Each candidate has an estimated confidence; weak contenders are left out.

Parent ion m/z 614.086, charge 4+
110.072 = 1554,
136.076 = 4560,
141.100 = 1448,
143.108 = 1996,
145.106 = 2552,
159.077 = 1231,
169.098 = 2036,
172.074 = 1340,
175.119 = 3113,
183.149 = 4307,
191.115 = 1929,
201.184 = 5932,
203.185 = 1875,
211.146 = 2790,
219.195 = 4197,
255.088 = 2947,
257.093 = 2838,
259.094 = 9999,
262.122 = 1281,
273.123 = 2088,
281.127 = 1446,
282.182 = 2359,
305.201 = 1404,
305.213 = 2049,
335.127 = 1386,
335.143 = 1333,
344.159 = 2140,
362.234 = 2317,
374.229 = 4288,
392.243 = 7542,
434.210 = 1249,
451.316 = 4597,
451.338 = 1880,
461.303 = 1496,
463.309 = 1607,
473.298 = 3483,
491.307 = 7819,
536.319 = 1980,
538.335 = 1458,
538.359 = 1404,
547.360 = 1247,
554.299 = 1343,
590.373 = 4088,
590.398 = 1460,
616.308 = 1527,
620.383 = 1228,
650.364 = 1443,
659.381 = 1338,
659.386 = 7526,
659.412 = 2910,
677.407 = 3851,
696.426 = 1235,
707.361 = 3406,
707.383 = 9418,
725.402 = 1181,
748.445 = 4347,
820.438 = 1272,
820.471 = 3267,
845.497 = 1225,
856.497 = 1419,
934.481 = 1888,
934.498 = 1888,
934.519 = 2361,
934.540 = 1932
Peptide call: [+304.2054]-SVVSAPIASGQAFNIGNYVVR [firm, 99%]
Modifications: an iTRAQ 8-plex tag on the N-terminus
Molecular formula: C103[13C]7H177N30[15N]O32
Matched intensity: 38%
Bond coverage: 12 of 20
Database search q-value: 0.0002
Stretches of unproven order: I7-F13, Y18-V20
Matched peaks: immonium Y = 136.076, y1 = 175.119, int API = 282.182, intact tag = 305.213, b1 = 392.243, a2 = 463.309, b2-H2O = 473.298, b2 = 491.307, y4 = 536.319, b3 = 590.373, y5 = 650.364, b4-H2O = 659.412, b4 = 677.407, y6 = 707.383, b5 = 748.445, y7 = 820.471, b6 = 845.497, y8 = 934.519

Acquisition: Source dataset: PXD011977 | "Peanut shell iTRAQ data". Species: Arachis hypogaea. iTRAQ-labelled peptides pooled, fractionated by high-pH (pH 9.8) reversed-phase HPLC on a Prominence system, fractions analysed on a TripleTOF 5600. Experimental condition: run type: fraction series; material: shell; extract: high-pH reversed-phase peptide fraction; itraq channels: mixed treatment conditions. The proteins had been digested by trypsin. The instrument used was TripleTOF 5600.